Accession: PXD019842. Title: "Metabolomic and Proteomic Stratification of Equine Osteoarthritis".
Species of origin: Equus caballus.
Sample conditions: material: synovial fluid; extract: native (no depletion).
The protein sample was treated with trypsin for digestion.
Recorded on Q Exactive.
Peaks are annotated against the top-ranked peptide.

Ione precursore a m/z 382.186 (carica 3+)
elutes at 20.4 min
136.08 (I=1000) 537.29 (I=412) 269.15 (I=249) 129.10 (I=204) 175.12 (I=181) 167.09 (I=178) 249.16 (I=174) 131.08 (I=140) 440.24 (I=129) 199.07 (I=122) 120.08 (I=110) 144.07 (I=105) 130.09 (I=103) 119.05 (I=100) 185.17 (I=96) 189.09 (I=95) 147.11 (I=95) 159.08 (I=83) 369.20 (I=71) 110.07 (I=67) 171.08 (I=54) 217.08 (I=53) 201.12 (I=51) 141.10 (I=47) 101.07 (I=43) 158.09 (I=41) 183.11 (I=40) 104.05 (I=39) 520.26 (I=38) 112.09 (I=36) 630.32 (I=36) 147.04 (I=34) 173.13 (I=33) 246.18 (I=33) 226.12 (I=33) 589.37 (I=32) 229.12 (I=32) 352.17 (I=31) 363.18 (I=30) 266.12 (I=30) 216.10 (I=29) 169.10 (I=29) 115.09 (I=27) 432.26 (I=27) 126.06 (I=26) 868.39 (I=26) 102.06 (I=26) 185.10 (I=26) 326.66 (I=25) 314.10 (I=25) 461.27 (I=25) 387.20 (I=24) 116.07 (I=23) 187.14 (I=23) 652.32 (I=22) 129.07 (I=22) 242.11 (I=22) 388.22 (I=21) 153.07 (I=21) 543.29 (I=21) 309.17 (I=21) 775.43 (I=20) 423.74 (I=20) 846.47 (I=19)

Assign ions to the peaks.
175.12 (y1), 369.20 (y2), 185.10 (y2 2+), 440.24 (y3), 537.29 (y4), 269.15 (y4 2+), 652.32 (y5), 326.66 (y5 2+), 868.39 (y7), 158.09 (y1-NH3), 352.17 (y2-NH3), 520.26 (y4-NH3), 249.16 (a2), 141.10 (internal-PA-CO), 169.10 (internal-PA), 189.09 (internal-DT-CO), 199.07 (internal-DT-H2O), 201.12 (internal-ID-CO), 217.08 (internal-DT), 229.12 (internal-ID), 266.12 (internal-AH[+57.0215]), 363.18 (internal-PAH[+57.0215]), 110.07 (imm H), 112.09 (imm R-NH3), 136.08 (imm Y)

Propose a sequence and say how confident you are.
YIDTDPAH[+57.0215]R
Est. probability: 0.90

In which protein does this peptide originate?
Gelsolin (GSN, Q28372), residues 679 to 687; it is shared, with other genes numbering 1.

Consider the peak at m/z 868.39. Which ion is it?
mz=868.39; ion=y7; description=the last 7 residues (DTDPAHR), charge 1+

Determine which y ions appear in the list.
y1, y2, y3, y4, y5 and y7.